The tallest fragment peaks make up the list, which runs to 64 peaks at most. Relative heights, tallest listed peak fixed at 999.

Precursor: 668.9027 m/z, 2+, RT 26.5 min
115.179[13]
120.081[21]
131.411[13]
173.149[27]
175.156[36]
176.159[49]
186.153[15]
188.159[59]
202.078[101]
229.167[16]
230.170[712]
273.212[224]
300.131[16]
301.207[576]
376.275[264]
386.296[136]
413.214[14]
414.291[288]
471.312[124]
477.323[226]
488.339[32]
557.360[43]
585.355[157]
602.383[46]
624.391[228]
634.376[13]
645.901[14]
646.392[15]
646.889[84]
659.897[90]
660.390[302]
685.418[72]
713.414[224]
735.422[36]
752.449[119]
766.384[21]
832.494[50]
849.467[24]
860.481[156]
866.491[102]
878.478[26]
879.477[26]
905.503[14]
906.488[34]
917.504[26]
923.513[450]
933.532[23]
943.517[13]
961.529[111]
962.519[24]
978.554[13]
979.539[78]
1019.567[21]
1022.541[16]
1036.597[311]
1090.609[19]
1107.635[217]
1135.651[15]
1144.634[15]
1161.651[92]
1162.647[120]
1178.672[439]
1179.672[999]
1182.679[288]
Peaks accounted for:
y1 +K[TMT6plex] 376.275
y2 +T 477.323
y3 +F 624.391
y4 +Q 752.449
y5 +N 866.491
y6 +G 923.513
y7 +I 1036.597
b1 +[TMT6plex]-A 301.207
b2 +I 414.291
b3 +G 471.312
b4 +N 585.355
b5 +Q 713.414
b6 +F 860.481
b7 +T 961.529
y4-NH3 735.422
y5-NH3 849.467
y6-H2O 905.503
y6-NH3 906.488
y7-NH3 1019.567
b7-H2O 943.517
a1 273.212
a2 386.296
a4 557.360
a5 685.418
a7 933.532
prec-H2O++ 659.897
prec-NH3++ 660.390
internal GNQ 300.131
internal IGNQ 413.214
Imm-F 120.081
tag ion 230.170
Rank 1: [TMT6plex]-AIGNQFTK[TMT6plex]
Estimated probability: 99%
Other possibilities: nothing close
Mods: a TMT 6/10/11-plex tag on the N-terminus and a TMT 6/10/11-plex tag on K8
Molecular formula: C55[13C]8H103N13[15N]2O16
Theoretical neutral mass: 1335.7916 Da
Precursor mass error: -0.6 ppm
Share of listed intensity explained: 63%
Bond coverage: 7 of 7
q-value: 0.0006
Measured neutral mass: 1335.791 Da

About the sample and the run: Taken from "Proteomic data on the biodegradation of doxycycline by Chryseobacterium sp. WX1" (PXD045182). The sample material stems from Chryseobacterium sp. P567. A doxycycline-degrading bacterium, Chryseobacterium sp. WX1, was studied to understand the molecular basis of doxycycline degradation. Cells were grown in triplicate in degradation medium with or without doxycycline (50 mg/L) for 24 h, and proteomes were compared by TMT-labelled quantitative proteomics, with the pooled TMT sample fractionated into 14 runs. Peptides were produced with trypsin as the protease. Acquisition: HCD on Orbitrap Exploris 480.